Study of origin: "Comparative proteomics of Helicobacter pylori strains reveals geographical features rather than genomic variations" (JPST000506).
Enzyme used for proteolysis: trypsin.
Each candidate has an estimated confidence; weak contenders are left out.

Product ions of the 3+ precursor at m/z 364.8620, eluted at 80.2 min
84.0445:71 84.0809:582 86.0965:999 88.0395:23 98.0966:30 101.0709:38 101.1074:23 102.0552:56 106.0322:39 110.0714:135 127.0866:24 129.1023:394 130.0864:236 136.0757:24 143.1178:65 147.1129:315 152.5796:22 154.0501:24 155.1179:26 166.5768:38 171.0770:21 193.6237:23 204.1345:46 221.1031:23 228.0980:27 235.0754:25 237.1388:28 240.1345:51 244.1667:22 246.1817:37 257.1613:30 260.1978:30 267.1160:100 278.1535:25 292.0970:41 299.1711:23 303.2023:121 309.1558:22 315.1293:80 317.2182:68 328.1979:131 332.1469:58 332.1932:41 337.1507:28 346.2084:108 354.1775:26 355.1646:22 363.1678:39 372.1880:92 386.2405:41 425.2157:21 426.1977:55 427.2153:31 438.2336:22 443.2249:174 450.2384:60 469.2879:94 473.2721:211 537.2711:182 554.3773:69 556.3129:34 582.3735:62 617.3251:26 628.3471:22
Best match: KQDALSM(ox)GVK
Certainty: 0.99
Other possibilities: nothing close
Mods: oxidation on M7
Formula: C45H81N13O16S
Monoisotopic mass: 1091.5645 Da
Explained intensity: 70%
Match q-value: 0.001
Observed mass: 1091.564 Da
Identified fragments:
imm(Q-NH3): 84.0445
imm(K-NH3): 84.0809
imm(L/I): 86.0965
imm(D): 88.0395
imm(Q): 101.0709
a1: 101.1074
y1-H2O: 129.1023
y1-NH3: 130.0864
y1: 147.1129
int SM(ox): 235.0754
b2-NH3: 240.1345
y2: 246.1817
b2: 257.1613
int SM(ox)G: 292.0970
y3: 303.2023
int QDA: 315.1293
b3-H2O: 354.1775
b3-NH3: 355.1646
b3: 372.1880
y4-CH4SO: 386.2405
b4-H2O: 425.2157
b4-NH3: 426.1977
b4: 443.2249
y4: 450.2384
y5-CH4SO: 473.2721
y5: 537.2711
b5: 556.3129